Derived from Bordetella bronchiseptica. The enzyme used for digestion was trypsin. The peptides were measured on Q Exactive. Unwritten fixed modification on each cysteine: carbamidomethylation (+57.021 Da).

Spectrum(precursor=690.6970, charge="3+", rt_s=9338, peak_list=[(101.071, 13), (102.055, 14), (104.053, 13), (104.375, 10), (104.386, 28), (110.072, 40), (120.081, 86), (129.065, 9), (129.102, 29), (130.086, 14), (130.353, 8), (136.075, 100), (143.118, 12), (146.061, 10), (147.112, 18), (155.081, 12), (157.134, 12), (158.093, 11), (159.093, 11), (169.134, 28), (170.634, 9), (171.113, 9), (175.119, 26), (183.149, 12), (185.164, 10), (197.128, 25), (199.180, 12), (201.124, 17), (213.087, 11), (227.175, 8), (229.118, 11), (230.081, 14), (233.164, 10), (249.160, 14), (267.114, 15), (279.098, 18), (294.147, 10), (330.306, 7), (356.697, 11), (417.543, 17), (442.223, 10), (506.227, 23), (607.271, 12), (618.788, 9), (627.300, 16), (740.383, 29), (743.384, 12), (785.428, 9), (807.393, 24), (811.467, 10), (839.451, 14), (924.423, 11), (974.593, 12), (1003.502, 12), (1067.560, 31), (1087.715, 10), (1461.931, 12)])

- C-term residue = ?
  Lysine (K).

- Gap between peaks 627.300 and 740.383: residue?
  Measured gap 113.083 versus residue mass 113.084: a match to leucine or isoleucine (L/I).

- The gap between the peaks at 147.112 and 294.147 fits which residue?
  The difference is 147.035, which corresponds to methionine (M) with oxidation, residue mass 147.035.

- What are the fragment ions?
  Imm-F 120.081
Imm-H 110.072
b9 1067.560
y1-H2O 129.102
b6 740.383
y7 807.393
y4 506.227
y1 147.112
b5 627.300
b7 839.451
Imm-E 102.055
y1-NH3 130.086
Imm-M 104.053
y5 607.271
y9 1003.502
y2 294.147

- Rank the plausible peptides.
  #1 RHEFGIVIDPVTVTPDM(ox)K, probability 99%

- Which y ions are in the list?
  y1, y2, y4, y5, y7 and y9.

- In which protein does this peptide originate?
  Inosine-5'-monophosphate dehydrogenase (guaB, A0ABR4REA7), residues 87 to 104.